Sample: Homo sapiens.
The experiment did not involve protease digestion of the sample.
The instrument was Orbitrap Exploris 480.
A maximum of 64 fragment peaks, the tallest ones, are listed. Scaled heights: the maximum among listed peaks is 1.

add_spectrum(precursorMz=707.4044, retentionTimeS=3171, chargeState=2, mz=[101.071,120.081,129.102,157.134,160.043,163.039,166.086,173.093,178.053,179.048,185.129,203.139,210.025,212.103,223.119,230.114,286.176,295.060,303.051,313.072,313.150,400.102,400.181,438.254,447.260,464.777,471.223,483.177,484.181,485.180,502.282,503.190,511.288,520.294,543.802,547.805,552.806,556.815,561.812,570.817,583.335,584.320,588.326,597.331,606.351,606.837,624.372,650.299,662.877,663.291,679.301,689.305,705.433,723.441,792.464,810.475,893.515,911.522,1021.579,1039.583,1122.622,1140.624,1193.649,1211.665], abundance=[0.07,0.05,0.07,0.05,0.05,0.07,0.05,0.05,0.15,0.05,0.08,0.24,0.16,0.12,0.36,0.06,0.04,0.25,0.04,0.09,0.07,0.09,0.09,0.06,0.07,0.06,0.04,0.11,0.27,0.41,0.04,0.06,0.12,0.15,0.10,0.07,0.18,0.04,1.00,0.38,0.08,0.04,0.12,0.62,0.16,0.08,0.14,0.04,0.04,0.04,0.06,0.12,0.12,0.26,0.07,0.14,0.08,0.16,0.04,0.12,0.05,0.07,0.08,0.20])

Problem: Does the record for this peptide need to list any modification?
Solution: Nope.

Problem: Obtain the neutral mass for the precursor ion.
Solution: The m/z less the proton mass (1.00728), all multiplied by 2, is 1412.794 Da.

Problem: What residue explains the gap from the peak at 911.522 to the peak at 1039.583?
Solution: Spacing 128.061 -> glutamine (Q), residue mass 128.059.

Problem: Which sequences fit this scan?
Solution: {"EGPKLVVSTQTALA": "98%"}

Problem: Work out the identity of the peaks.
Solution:
101.071  Imm-Q
173.093  int(TA)
185.129  y2-H2O
203.139  y2
212.103  int(TQ-H2O)
230.114  int(TQ)
286.176  int(VVS)
447.260  b9-H2O^2
511.288  b10-H2O^2
520.294  b10^2
561.812  b11-H2O^2
570.817  b11^2
597.331  b12-H2O^2
624.372  b6
662.877  b13^2
705.433  b7-H2O
723.441  b7
792.464  b8-H2O
810.475  b8
893.515  b9-H2O
911.522  b9
1021.579  b10-H2O
1039.583  b10
1122.622  b11-H2O
1140.624  b11
1193.649  b12-H2O
1211.665  b12

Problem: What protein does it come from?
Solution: Albumin (ALB, P02769, Bos taurus), residues 594 to 607.

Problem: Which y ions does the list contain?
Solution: y2.

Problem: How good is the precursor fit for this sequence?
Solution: The error is +4.8 ppm relative to the theoretical m/z of 707.4010.